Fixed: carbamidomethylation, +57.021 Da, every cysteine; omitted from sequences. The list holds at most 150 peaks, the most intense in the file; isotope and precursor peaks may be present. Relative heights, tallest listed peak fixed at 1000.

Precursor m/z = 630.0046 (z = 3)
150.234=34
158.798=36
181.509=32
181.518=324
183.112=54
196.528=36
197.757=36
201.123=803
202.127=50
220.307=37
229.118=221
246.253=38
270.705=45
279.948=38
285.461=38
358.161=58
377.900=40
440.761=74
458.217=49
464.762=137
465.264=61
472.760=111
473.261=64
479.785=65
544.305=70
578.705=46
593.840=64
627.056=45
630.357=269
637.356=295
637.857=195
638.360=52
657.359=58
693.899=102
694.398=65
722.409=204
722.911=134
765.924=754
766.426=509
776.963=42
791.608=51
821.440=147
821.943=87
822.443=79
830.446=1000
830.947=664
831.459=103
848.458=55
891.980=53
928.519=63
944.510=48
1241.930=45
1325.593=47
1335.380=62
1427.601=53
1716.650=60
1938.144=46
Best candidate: DLESGLSVELLGACLRR (99%)
PTMs: only the fixed ones
Chemical formula: C79H138N24O27S
Monoisotopic mass: 1886.9884 Da
Mass error: +1.9 ppm
Intensity explained: 70%
Bond coverage: 8 of 16
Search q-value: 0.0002
Neutral mass: 1886.992 Da
Residues whose order the peaks leave open: D1-L2, L10-R17
Annotation: 201.12 = a2 | 202.13 = a2 isotope | 229.12 = b2 | 358.16 = b3 | 479.79 = y8++ | 544.31 = y9++ | 593.84 = y10++ | 637.36 = y11++ | 637.86 = y11++ isotope | 638.36 = y11++ 2nd isotope | 693.90 = y12++ | 694.40 = y12++ isotope | 722.41 = y13++ | 722.91 = y13++ isotope | 765.92 = y14++ | 766.43 = y14++ isotope | 821.44 = y15-H2O++ | 821.94 = y15-H2O++ isotope | 822.44 = y15-H2O++ 2nd isotope | 830.45 = y15++ | 830.95 = y15++ isotope

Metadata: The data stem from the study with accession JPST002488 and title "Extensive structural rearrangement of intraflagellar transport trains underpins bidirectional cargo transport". Organism of origin: Chlamydomonas reinhardtii. Protease: trypsin. Instrument: Orbitrap Eclipse.